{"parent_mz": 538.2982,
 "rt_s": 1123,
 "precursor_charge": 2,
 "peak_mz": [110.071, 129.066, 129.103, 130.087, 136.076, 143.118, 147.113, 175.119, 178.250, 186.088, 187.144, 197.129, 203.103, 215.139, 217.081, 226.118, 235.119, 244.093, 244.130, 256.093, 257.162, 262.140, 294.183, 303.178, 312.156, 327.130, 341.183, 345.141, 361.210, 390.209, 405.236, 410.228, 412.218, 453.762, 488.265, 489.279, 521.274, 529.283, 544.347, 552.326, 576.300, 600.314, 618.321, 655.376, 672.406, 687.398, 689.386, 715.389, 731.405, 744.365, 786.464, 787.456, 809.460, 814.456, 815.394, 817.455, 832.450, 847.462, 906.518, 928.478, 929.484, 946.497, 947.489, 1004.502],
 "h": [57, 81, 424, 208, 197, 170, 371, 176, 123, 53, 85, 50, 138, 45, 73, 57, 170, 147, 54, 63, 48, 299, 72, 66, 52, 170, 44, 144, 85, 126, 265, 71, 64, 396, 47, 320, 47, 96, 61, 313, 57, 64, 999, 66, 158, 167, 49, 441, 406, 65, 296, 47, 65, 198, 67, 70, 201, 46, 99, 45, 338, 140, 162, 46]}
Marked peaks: {"147.11": "y1", "262.14": "y2", "361.21": "y3", "552.33": "b6", "715.39": "b7", "814.46": "b8", "929.48": "b9", "129.10": "y1-H2O", "130.09": "y1-NH3", "244.13": "y2-H2O", "687.40": "a7", "786.46": "a8", "226.12": "int GPA", "136.08": "imm(Y)"}
Putative peptide: RGIGPAYVDK
Certainty: highly likely
Theoretical neutral mass: 1074.5822 Da
Precursor mass error: -0.3 ppm
Bonds covered: 4 of 9
Precursor neutral mass: 1074.582 Da
Residues whose order the peaks leave open: R1-A6
Likely co-fragmented peptide: AGDTIEVQSR, charge 2, m/z 538.27; its peaks: b2 129.07, y1 175.12, b3 244.09, b4 345.14, y3 390.21, y4 489.28, y5 618.32, y6 731.41, y7 832.45, y9 1004.50

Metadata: Organism: Moorella thermoacetica ATCC 39073. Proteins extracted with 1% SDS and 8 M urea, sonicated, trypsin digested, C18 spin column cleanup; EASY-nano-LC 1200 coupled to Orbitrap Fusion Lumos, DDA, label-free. Sample details: strain: ATCC 39073. Proteins were subjected to digestion with trypsin. Instrument: Orbitrap Fusion Lumos, HCD.